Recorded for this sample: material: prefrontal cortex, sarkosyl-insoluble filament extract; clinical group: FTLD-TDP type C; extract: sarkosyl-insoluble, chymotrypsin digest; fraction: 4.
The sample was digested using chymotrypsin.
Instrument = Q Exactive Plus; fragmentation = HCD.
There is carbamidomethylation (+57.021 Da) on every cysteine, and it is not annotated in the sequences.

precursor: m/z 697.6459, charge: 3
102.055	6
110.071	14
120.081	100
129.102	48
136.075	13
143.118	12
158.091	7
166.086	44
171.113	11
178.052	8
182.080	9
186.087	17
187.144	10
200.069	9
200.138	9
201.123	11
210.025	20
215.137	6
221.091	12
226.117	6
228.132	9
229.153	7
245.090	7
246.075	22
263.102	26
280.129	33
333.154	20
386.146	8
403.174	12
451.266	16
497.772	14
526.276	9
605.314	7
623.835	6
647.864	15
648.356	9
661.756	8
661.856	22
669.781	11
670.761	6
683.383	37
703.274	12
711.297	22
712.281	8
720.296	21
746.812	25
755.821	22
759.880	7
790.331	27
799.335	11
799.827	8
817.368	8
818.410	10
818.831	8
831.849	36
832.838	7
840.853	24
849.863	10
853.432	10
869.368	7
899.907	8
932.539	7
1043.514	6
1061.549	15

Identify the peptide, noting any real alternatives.
AVSPHFDDMHSNTASTINF - confident

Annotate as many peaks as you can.
* 110.07 = immonium H
* 120.08 = immonium F
* 143.12 = a2
* 166.09 = y1
* 171.11 = b2
* 187.14 = int. TI-CO
* 200.14 = int. IN-CO
* 215.14 = int. TI
* 228.13 = int. IN
* 263.10 = y2-NH3
* 280.13 = y2
* 669.78 = b12²⁺
* 711.30 = b13-H2O²⁺
* 720.30 = b13²⁺
* 746.81 = b14-H2O²⁺
* 755.82 = b14²⁺
* 790.33 = b15-H2O²⁺
* 799.34 = b15²⁺
* 840.85 = b16-H2O²⁺
* 849.86 = b16²⁺
* 869.37 = b8

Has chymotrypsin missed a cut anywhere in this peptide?
1 missed, following F6.

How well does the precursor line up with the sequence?
The calculated m/z is 697.6461, so the error is -0.2 ppm.